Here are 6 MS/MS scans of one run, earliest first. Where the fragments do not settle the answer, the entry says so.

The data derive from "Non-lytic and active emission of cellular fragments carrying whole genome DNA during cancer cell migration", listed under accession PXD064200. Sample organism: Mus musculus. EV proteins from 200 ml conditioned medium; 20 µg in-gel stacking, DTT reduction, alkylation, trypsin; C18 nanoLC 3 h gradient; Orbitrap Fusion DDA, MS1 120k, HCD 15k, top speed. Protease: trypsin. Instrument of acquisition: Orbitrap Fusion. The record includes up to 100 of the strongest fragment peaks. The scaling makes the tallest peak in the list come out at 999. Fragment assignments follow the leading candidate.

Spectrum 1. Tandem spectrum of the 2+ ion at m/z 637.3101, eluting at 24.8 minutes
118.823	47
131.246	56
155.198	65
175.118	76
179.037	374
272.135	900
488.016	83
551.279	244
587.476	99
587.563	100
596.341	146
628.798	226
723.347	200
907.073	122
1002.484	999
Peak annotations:
175.118 y1
551.279 y5
1002.484 y10
272.135 b2
723.347 b7
628.798 p-NH3++
Best candidate: RDPPAADSTTSR
Reliability: 0.90
Next best: n/a
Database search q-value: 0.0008; Observed mass: 1272.606 Da

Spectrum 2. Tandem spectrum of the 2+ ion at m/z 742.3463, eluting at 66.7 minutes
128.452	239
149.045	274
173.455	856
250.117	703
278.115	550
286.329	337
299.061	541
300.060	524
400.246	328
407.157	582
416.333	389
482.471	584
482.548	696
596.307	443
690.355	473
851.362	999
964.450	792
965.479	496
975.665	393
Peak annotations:
690.355 y6
964.450 y8
278.115 b2
407.157 b3
851.362 b7
250.117 a2
Best candidate: NYELLC(+58.01)GDNTRK
Reliability: 0.90
Next best: n/a
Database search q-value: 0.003; Protein: Serotransferrin (TF, Q29443); Observed mass: 1482.678 Da

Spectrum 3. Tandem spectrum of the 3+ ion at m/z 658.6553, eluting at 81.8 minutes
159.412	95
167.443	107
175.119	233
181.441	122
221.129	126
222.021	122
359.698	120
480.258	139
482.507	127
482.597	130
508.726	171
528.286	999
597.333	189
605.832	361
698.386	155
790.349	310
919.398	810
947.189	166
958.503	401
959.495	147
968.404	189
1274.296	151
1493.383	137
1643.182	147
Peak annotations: no ion series assigned
Best candidate: no confident match
Observed mass: 1972.944 Da

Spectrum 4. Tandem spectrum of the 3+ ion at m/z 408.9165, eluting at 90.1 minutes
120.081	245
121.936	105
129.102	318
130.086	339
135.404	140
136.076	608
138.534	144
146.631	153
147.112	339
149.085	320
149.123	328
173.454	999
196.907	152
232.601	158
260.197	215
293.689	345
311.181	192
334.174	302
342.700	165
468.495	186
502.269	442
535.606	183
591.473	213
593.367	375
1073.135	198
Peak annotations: no ion series assigned
Best candidate: unidentified
Observed mass: 1223.728 Da

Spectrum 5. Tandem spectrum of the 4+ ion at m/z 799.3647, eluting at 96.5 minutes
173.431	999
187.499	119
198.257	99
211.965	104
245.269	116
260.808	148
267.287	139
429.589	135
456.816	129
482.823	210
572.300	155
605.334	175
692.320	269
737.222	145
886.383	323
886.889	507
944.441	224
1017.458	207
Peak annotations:
944.441 y8
692.320 y13++
886.383 y16++
1017.458 y18++
605.334 b5
886.889 y16++ M+1
Best candidate: LYQLSPADSGEYVC(+58.01)QVAGSSHPEHEASFK
Reliability: 0.60
Next best: n/a
Observed mass: 3193.430 Da

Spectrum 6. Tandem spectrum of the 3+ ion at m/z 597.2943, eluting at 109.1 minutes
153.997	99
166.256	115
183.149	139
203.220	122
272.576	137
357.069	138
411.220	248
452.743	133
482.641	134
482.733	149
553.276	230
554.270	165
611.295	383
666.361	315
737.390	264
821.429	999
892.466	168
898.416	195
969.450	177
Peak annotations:
611.295 y4
821.429 y6
411.220 y6++
892.466 y7
553.276 b6
666.361 b7
737.390 b8
898.416 b9
969.450 b10
Best candidate: AHGSSILAC(+58.01)APLYSWR
Reliability: 0.90
Next best: n/a
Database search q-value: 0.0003; Protein: Integrin alpha-5 (Itga5, P11688); Observed mass: 1788.861 Da